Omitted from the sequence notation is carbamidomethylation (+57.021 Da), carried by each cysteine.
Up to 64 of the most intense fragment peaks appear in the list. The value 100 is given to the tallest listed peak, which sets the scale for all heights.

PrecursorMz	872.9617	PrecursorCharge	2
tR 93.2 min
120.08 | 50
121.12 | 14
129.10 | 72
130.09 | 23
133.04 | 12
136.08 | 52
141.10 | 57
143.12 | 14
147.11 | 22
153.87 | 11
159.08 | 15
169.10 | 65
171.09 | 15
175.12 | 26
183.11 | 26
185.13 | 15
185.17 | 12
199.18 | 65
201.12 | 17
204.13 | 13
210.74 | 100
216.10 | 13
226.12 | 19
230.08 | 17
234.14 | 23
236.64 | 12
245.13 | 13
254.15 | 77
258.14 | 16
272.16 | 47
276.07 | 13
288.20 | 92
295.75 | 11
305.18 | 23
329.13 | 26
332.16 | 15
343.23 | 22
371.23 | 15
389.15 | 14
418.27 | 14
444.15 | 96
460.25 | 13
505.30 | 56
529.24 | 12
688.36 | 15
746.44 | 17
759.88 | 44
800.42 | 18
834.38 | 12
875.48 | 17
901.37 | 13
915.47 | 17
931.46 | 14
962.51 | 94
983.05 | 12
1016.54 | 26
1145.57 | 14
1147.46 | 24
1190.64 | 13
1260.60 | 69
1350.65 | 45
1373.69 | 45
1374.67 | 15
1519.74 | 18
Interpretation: IIPACDISEQISLASK
Match confidence: confident
Modified residues: only the fixed ones | Molecular formula: C75H129N19O26S | Theoretical neutral mass: 1743.9077 Da | Precursor mass error: +0.7 ppm | Share of listed intensity explained: 42% | Cleavages seen: 11 of 15 | Observed mass: 1743.909 Da | Order not shown by the fragments: P3-A4, D6-I7, Q10-I11
Peak identities:
- 129.10: y1-H2O
- 130.09: y1-NH3
- 133.04: C(cam) immonium
- 147.11: y1
- 199.18: a2
- 234.14: y2
- 254.15: internal SLA-H2O
- 272.16: internal SLA
- 305.18: y3
- 329.13: internal PAC
- 389.15: internal CDI
- 418.27: y4
- 444.15: internal PACD
- 505.30: y5
- 746.44: y7
- 759.88: y14++
- 875.48: y8
- 962.51: y9
- 1190.64: y11
- 1350.65: y12

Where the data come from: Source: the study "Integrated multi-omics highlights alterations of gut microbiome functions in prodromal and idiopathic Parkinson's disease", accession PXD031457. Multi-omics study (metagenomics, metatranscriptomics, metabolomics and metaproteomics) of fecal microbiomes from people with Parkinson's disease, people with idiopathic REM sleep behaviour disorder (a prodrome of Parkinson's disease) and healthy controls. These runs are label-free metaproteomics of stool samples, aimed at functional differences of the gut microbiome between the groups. Experimental condition: organism: human gut metagenome; material: feces. Digestion: trypsin. Spectra from Q Exactive HF.